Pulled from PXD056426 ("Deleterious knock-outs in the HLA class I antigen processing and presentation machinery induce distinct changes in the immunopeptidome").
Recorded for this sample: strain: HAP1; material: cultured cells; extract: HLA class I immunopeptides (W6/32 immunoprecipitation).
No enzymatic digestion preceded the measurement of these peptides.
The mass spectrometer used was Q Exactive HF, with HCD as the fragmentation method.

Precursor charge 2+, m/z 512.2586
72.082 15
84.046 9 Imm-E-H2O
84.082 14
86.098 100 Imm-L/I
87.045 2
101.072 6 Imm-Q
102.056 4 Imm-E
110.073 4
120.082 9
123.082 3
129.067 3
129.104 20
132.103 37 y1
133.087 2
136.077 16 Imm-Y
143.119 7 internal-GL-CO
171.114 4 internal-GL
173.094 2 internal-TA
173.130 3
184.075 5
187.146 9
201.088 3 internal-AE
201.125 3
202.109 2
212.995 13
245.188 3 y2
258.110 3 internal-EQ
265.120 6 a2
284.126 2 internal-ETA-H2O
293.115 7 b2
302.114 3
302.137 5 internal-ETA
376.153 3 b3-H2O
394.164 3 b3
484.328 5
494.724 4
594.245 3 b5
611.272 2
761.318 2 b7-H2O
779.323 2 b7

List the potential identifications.
YETAEQGLL
P(correct): 99%

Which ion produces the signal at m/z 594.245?
Peak m/z 594.245 -> b5: the first 5 residues (YETAE), charge 1+.

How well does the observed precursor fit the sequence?
Taking 512.2533 as the calculated m/z, the error equals +10.4 ppm.

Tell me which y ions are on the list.
y1 and y2.

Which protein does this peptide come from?
Zinc finger Y-chromosomal protein (ZFY, P08048), residues 522 to 530 (other genes whose proteins hold it: 2).